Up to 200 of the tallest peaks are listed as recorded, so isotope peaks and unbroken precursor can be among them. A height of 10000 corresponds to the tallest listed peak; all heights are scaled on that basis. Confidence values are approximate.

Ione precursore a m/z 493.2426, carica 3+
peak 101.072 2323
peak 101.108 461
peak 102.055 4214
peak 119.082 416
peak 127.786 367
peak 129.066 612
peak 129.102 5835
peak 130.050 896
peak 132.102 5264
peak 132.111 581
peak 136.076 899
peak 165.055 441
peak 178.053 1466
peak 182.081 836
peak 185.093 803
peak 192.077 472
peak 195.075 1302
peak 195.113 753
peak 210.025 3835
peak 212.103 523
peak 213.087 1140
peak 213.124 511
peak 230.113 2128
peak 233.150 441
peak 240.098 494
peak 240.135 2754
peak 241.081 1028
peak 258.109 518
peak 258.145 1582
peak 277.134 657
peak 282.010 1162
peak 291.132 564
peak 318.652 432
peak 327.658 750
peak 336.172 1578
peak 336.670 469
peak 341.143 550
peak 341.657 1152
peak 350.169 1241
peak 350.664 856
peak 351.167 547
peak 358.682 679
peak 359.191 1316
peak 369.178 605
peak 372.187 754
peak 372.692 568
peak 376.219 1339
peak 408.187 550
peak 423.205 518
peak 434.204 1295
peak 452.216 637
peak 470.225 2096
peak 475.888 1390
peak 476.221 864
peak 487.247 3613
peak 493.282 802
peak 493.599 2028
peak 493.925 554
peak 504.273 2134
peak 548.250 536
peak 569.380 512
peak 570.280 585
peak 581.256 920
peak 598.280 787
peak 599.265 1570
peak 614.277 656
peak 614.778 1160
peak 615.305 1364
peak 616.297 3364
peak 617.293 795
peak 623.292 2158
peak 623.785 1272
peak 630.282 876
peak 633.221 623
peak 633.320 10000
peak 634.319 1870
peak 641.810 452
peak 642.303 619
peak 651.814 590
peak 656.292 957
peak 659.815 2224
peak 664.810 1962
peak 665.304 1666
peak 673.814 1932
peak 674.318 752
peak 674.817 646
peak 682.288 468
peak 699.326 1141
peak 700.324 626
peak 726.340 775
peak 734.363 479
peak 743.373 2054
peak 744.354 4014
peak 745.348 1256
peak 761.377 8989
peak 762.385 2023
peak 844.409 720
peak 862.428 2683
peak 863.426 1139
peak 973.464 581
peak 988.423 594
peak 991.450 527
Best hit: KETQETQERDTL
Probability correct: 99%
Modified residues: none
Formula: C59H100N18O26
Monoisotopic mass: 1476.7056 Da
Precursor mass error: +0.2 ppm
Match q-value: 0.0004
From protein: Translation initiation factor IF-3, mitochondrial (MTIF3, Q9H2K0)
Organism: Homo sapiens
Stretches of unproven order: K1-E2, R9-D10
Labelled peaks:
- 132.102: y1
- 233.150: y2
- 504.273: y4
- 633.320: y5
- 761.377: y6
- 862.428: y7
- 258.145: b2
- 359.191: b3
- 487.247: b4
- 616.297: b5
- 423.205: b7++
- 623.292: b10++
- 673.814: b11++
- 615.305: y5-H2O
- 743.373: y6-H2O
- 744.354: y6-NH3
- 372.187: y6-H2O++
- 844.409: y7-H2O
- 973.464: y8-H2O
- 240.135: b2-H2O
- 470.225: b4-NH3
- 598.280: b5-H2O
- 599.265: b5-NH3
- 699.326: b6-H2O
- 350.169: b6-H2O++
- 350.664: b6-NH3++
- 614.277: b10-H2O++
- 614.778: b10-NH3++
- 664.810: b11-H2O++
- 101.108: a1
- 212.103: internal TQ-H2O
- 230.113: internal TQ
- 240.098: internal QE-H2O
- 258.109: internal QE
- 101.072: immonium Q
- 102.055: immonium E
- 351.167: b6-NH3++ M+1
- 372.692: y6-H2O++ M+1
- 634.319: y5 M+1
- 674.318: b11++ M+1
- 674.817: b11++ M+2
- 700.324: b6-H2O M+1
- 762.385: y6 M+1
- 863.426: y7 M+1

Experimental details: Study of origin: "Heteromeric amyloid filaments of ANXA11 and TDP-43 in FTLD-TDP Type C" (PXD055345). The biological material was derived from Homo sapiens. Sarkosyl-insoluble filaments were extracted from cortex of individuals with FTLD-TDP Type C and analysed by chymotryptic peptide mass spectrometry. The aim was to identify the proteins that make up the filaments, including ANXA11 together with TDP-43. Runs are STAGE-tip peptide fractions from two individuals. Sample conditions: material: prefrontal cortex, sarkosyl-insoluble filament extract; clinical group: FTLD-TDP type C; extract: sarkosyl-insoluble, chymotrypsin digest; fraction: 5. Enzymatic digestion was performed using chymotrypsin. MS instrument: Q Exactive Plus | fragmentation: HCD.